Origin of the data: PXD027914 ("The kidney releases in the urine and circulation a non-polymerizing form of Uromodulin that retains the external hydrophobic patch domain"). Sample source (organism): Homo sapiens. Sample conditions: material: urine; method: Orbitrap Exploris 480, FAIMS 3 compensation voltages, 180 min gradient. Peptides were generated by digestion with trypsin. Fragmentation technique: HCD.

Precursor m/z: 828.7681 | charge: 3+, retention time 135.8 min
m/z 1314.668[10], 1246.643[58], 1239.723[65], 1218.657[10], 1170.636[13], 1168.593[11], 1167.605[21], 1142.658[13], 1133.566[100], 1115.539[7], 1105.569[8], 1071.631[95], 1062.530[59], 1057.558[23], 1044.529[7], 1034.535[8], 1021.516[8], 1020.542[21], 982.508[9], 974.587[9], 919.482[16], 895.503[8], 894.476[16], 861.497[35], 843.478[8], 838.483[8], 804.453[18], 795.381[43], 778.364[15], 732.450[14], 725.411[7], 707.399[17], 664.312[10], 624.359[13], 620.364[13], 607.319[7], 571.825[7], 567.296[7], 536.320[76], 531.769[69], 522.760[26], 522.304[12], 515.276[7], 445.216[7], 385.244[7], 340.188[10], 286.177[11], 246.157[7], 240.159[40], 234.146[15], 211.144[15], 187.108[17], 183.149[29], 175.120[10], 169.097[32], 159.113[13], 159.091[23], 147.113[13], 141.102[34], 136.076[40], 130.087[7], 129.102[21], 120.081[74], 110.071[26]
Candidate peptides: {"SVVVHPFAGYLFFTDWFRPAK": "almost certain"}
Modified residues: none; Mass error: +1.4 ppm; Explained intensity: 27%; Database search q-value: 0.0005; Taxon: Homo sapiens; Neutral mass: 2483.282 Da
Peaks accounted for: 110.071 is Imm-H | 120.081 is Imm-F | 129.102 is y1-H2O | 130.087 is y1-NH3 | 136.076 is Imm-Y | 147.113 is y1 | 159.091 is Imm-W | 159.113 is a2 | 169.097 is b2-H2O | 187.108 is b2 | 286.177 is b3 | 385.244 is b4 | 522.304 is b5 | 804.453 is y6 | 919.482 is y7 | 1057.558 is b10 | 1167.605 is y9 | 1170.636 is b11 | 1314.668 is y10